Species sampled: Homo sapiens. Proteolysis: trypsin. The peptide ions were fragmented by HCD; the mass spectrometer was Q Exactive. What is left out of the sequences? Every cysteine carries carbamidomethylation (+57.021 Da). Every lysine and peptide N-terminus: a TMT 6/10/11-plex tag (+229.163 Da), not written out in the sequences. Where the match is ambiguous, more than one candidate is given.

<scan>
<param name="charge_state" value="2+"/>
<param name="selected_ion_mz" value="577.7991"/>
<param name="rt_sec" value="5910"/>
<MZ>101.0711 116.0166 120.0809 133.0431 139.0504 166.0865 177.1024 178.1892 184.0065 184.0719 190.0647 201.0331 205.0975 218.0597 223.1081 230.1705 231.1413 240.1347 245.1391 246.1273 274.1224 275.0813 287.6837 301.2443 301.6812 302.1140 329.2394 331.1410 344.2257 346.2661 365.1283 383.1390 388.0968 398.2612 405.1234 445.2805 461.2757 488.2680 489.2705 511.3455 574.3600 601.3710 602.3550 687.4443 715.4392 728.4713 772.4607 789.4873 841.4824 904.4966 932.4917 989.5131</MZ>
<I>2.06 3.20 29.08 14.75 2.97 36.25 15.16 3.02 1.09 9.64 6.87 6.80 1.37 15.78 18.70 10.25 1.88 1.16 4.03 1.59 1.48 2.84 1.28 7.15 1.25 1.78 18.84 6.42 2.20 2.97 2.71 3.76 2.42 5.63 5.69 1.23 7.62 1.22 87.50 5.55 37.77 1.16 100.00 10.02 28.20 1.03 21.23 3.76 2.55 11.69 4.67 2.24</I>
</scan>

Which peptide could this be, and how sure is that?
* VCLIGCGF (95%)

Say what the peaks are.
ion	m/z
y1	166.0865
y2	223.1081
y3	383.1390
b1	329.2394
b2	489.2705
b3	602.3550
b4	715.4392
b5	772.4607
b6	932.4917
b7	989.5131
y2-H2O	205.0975
y3-H2O	365.1283
a1	301.2443
a2	461.2757
a3	574.3600
a4	687.4443
a6	904.4966
internal GC-CO	190.0647
internal GC	218.0597
internal CL-CO	246.1273
internal CL	274.1224
internal GCG	275.0813
imm(F)	120.0809
imm(C(cam))	133.0431
whole tag	230.1705

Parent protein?
All-trans-retinol dehydrogenase [NAD(+)] ADH7 (ADH7, P40394), residues 181 to 188 (not unique: other genes encoding it, 4).

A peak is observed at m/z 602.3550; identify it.
m/z 602.3550 is labelled b3, which refers to the first 3 residues (VCL), charge 1+.